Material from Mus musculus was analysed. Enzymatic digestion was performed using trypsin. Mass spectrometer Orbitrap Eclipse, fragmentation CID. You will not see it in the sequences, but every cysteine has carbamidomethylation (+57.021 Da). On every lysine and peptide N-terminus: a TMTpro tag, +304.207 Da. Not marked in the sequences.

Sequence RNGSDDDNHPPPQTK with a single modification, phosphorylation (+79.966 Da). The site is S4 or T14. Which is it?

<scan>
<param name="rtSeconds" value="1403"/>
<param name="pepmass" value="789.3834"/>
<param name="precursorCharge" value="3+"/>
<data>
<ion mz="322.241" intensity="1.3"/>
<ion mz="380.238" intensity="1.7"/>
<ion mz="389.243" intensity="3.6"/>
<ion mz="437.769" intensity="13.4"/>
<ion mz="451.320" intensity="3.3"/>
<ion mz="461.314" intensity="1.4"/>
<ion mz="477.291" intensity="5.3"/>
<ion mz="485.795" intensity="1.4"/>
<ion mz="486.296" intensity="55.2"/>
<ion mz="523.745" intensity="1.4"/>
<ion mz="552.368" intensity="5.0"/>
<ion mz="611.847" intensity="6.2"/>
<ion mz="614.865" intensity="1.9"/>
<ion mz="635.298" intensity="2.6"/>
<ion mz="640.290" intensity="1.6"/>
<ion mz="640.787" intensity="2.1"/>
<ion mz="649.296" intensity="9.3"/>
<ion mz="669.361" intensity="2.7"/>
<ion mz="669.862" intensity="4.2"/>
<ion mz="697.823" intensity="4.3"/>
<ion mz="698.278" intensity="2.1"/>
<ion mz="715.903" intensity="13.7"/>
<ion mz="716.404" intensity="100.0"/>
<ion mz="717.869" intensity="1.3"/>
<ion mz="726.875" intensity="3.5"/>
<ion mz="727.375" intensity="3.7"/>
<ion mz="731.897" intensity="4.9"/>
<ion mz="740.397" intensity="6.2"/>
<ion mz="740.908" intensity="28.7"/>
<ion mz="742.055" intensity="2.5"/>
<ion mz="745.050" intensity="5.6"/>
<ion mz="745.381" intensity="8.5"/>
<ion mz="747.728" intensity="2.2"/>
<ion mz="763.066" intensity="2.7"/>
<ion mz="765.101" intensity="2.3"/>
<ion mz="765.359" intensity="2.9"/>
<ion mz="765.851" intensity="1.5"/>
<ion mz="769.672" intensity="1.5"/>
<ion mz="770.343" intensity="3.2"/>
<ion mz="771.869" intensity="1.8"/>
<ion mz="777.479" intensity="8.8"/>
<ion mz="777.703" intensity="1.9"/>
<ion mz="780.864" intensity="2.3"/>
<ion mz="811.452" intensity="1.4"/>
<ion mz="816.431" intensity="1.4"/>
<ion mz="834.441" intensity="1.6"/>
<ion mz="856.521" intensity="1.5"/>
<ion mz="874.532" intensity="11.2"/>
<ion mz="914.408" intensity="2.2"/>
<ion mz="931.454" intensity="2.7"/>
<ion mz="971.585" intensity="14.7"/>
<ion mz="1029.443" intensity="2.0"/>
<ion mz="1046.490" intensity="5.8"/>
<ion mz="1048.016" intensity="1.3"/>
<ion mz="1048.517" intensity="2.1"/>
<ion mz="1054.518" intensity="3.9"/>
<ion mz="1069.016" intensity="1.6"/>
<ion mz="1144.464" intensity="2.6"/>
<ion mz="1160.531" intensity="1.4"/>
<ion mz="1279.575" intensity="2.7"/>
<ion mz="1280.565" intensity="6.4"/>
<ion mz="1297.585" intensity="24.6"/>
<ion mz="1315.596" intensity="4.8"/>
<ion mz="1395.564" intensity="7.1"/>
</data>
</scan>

Looking at y5 2+ at 437.769, y6 2+ at 486.296 and y6 at 971.585, the match is with S4, not with T14. Position of the modification: S4. Written out: RNGS[+79.9663]DDDNHPPPQTK.

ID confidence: 99%
Fragment ions: y4-H2O 2+ at 380.238, y4 2+ at 389.243, y5 2+ at 437.769, y1 at 451.320, b1 at 461.314, y6-H2O 2+ at 477.291, y6 2+ at 486.296, b7-H3PO4 2+ at 523.745, y2 at 552.368, y8 2+ at 611.847, b9-H3PO4 2+ at 649.296, y9 2+ at 669.361, y9 2+ M+1 at 669.862, b10-H3PO4 2+ at 697.823, b9 2+ at 698.278, y10-H2O 2+ at 717.869, y10 2+ at 726.875, y10 2+ M+1 at 727.375, y4 at 777.479, b5-H3PO4 at 816.431, y5-H2O at 856.521, y5 at 874.532, b5 at 914.408, b6-H3PO4 at 931.454, y6 at 971.585, b7-H3PO4 at 1046.490, b7 at 1144.464, b8-H3PO4 at 1160.531, b9-H3PO4 at 1297.585, b9 at 1395.564